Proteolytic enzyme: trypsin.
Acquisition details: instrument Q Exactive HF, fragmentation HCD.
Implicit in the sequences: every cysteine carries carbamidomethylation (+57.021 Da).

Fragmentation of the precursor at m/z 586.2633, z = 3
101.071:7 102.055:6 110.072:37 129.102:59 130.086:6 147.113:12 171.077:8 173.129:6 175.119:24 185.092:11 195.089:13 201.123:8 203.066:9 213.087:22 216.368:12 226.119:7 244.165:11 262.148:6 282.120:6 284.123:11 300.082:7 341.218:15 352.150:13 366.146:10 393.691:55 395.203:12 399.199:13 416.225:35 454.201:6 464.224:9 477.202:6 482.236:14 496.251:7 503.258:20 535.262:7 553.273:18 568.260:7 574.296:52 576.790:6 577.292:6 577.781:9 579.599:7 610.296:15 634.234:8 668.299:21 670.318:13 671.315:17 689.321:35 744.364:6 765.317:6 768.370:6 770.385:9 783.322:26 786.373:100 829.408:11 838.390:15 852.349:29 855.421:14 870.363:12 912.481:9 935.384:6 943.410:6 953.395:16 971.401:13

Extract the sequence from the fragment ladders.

The 3+ precursor at m/z 586.2633 corresponds to a neutral mass of 1755.768 Da.

y series, C-terminal end first, starting from the mass of water plus a proton (19.018):
y1 175.119: +156.101 = R
y2 262.148: +87.029 = S
y4 416.225: +154.077 = perhaps G + P (order unknown)
y5 503.258: +87.033 = S
y6 574.296: +71.038 = A
y7 689.321: +115.025 = D
y8 786.373: +97.052 = P
Remainder from the last y ion to MH+: 970.40 = residues not identified by this step

b series read N-terminus first; origin at a proton (1.007):
b2 195.089: +194.082 = perhaps G + H (order unknown)
b3 282.120: +87.031 = S
b4 395.203: +113.083 = L/I
b5 482.236: +87.033 = S
b6 553.273: +71.037 = A
b7 668.299: +115.026 = D
b8 783.322: +115.023 = D
b9 870.363: +87.041 = S
b10 971.401: +101.038 = T

Putting the steps together: <gap 194.082>SLSADDSTPDAS<gap 154.077>SR. This is not a full sequence. L is written for L/I.

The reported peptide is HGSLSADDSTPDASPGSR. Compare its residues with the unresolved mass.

HG weighs 194.080, for the gap of 194.082.
PG weighs 154.074, for the gap of 154.077.
Total: 1755.766 Da calculated, 1755.768 Da from the precursor.

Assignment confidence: 99%
Peak identities: 110.072 imm(H) | 173.129 SL-CO internal | 175.119 y1 | 185.092 SP internal | 195.089 b2 | 201.123 SL internal | 203.066 DS internal | 213.087 PD internal | 262.148 y2 | 282.120 b3 | 284.123 PDA internal | 393.691 y8++ | 395.203 b4 | 399.199 y4-NH3 | 416.225 y4 | 464.224 b5-H2O | 477.202 b10-H2O++ | 482.236 b5 | 503.258 y5 | 535.262 b6-H2O | 553.273 b6 | 574.296 y6 | 668.299 b7 | 671.315 y7-H2O | 689.321 y7 | 765.317 b8-H2O | 768.370 y8-H2O | 783.322 b8 | 786.373 y8 | 852.349 b9-H2O | 870.363 b9 | 943.410 a10 | 953.395 b10-H2O | 971.401 b10